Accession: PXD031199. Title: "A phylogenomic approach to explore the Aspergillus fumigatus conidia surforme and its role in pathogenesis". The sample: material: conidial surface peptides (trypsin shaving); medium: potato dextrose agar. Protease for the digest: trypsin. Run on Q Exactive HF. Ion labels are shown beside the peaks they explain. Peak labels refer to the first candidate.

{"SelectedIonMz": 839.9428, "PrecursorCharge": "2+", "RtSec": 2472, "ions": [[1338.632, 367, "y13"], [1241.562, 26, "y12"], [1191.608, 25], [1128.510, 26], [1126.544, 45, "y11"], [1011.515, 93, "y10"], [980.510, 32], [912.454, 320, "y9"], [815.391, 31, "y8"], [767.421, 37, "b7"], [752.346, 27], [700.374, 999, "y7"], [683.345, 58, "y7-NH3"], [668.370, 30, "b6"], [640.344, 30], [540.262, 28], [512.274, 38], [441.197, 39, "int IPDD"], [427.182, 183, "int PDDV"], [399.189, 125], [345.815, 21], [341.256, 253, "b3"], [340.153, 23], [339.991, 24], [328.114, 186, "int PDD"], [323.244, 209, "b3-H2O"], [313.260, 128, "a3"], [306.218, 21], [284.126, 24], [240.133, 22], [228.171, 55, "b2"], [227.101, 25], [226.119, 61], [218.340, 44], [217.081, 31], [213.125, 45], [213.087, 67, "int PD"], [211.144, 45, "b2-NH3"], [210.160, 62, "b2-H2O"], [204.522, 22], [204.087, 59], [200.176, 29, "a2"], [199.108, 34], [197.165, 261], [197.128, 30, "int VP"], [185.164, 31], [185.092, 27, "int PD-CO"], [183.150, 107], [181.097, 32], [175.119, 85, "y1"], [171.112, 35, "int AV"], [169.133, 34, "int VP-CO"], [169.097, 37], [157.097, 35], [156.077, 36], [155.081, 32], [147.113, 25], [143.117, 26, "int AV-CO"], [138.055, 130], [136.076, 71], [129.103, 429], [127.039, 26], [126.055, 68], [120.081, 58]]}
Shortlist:
1) KVIPDDVPDPNGSAVR | confident
Modifications: none
Precursor error: +1.5 ppm
Matched intensity: 62%
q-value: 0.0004
Cleavage: one end was not made by the enzyme